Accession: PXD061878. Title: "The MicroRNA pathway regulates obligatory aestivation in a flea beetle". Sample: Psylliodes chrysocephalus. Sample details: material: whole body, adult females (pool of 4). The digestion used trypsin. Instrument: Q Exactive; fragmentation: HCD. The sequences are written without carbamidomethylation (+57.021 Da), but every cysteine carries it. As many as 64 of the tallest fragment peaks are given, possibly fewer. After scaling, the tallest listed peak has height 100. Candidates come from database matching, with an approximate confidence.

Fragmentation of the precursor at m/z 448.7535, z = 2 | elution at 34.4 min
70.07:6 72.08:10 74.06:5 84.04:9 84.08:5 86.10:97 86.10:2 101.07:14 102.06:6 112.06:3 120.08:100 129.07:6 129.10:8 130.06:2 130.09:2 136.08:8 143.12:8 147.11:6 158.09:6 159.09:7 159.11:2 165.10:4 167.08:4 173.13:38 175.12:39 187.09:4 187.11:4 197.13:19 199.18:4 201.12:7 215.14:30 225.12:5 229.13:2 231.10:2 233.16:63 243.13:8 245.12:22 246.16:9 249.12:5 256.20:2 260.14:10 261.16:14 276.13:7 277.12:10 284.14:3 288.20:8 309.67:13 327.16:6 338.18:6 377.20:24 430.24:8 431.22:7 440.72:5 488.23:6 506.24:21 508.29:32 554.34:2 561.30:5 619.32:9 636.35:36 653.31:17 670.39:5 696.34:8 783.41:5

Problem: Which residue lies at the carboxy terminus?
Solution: It is arginine (R).

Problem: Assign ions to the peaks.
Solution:
* 175.12 = y1
* 338.18 = y2
* 508.29 = y4
* 636.35 = y5
* 783.41 = y6
* 261.16 = b2
* 158.09 = y1-NH3
* 619.32 = y5-NH3
* 233.16 = a2
* 276.13 = internal FQ
* 84.04 = imm. Q-NH3
* 86.10 = imm. L/I
* 101.07 = imm. Q
* 120.08 = imm. F
* 136.08 = imm. Y

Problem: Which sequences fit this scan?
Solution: LFQGLYR
Estimated probability: 0.95

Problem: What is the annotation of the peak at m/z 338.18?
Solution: The ion y2 accounts for m/z 338.18: the last 2 residues (YR), charge 1+.